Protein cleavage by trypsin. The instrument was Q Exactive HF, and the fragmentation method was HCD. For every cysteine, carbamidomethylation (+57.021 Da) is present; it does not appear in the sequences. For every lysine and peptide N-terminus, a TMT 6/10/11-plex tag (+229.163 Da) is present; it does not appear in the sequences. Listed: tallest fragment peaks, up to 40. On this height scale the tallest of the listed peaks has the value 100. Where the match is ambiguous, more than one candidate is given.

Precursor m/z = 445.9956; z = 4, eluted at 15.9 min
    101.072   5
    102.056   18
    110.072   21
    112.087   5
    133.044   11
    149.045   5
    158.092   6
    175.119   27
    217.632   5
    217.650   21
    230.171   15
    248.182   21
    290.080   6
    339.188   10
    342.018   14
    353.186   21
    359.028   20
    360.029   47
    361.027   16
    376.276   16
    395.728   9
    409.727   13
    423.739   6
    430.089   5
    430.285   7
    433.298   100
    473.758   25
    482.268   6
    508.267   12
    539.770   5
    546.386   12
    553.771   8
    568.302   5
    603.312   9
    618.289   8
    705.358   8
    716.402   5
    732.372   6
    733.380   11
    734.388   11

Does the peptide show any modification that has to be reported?
No, there is none to report.

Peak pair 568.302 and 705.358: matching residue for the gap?
Gap 137.056: histidine (H), residue mass 137.059.

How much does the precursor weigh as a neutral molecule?
The value is 1779.953 Da, the product of (m/z − 1.00728) and 4.

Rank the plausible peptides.
NHSHLQCEIGK
Match confidence: 99%

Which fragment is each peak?
Q immonium 101.072
E immonium 102.056
H immonium 110.072
C(cam) immonium 133.044
tag ion 230.171
internal CE 290.080
b4++ 353.186
y1 376.276
b5++ 409.727
y2 433.298
b6++ 473.758
y6++ 482.268
y3 546.386
b7++ 553.771
b3 568.302
b8++ 618.289
b4 705.358

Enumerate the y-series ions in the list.
y1, y2, y3 and y6.

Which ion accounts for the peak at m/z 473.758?
What appears at m/z 473.758 is b6++, namely the first 6 residues (NHSHLQ), charge 2+.

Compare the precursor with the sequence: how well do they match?
The expected m/z is 445.9937, making the error +4.3 ppm.

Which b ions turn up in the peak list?
b3, b4, b5, b6, b7 and b8.